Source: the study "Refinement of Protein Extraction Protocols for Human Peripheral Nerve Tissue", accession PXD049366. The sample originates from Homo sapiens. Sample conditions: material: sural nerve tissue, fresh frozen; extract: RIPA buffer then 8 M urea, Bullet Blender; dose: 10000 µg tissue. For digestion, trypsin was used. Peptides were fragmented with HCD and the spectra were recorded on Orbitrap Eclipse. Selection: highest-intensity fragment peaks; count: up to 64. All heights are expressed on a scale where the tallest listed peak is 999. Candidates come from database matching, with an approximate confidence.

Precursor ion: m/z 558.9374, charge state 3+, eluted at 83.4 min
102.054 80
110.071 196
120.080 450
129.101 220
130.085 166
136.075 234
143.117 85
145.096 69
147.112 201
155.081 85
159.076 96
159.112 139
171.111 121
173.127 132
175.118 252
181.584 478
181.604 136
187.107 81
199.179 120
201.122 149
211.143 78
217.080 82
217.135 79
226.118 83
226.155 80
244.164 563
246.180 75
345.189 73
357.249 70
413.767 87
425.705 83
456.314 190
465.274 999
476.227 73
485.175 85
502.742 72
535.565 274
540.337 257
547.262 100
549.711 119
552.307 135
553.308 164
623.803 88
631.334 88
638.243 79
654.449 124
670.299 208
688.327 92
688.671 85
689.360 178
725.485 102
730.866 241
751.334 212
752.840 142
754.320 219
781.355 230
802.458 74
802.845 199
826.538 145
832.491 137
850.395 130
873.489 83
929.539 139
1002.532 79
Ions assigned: 102.054 = Imm-E | 110.071 = Imm-H | 136.075 = Imm-Y | 143.117 = a2 | 171.111 = b2 | 175.118 = y1 | 345.189 = y5^2 | 552.307 = y4 | 623.803 = y10^2 | 688.327 = y11^2 | 689.360 = y5 | 752.840 = y12^2 | 781.355 = y13^2 | 802.458 = y6 | 873.489 = y7 | 1002.532 = y8
Candidates, best first:
1. LGEEDEEALHYLTR [0.99]
Modifications: none; Formula: C72H111N19O27; Error: +0.4 ppm; Matched intensity: 21%; Backbone bonds with an ion: 10 of 13; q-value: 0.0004; Protein match: Protein SET (SET, Q01105); Protein positions: 109-122; Observed mass: 1673.790 Da; Peptide ends: one end was not made by the enzyme; Order taken from the database: D5-E6, Y11-T13